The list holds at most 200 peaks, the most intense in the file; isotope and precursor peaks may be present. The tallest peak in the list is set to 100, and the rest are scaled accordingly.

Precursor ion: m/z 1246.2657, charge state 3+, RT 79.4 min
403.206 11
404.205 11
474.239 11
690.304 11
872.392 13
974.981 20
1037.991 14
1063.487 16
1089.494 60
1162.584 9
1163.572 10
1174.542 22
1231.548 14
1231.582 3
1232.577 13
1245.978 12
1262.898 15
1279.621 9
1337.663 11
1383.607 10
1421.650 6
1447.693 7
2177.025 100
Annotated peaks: y(4) at 403.206 | y(5) at 474.239 | y(20)++ at 974.981 | y(22) at 2177.025 | y(25)++ at 1231.582 | y(27)++ at 1337.663 | b(7) at 690.304 | b(10) at 1063.487 | b(11) at 1162.584 | b(14) at 1447.693 | y(26)-NH3++ at 1279.621
Shortlist:
1. SSVSNSQPLYVIDGIPMLNSGSGQPNDTFGSLAGGNR	60%

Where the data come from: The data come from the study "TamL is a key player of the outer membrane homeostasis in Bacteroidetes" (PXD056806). The material is from Flavobacterium johnsoniae. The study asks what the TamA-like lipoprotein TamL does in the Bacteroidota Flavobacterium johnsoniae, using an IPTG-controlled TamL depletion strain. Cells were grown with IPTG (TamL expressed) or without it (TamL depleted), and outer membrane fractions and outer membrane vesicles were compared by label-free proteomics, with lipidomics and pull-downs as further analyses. Conditions of this sample: medium: CYE medium. The proteins were cleaved with trypsin. The spectra were recorded on timsTOF Pro.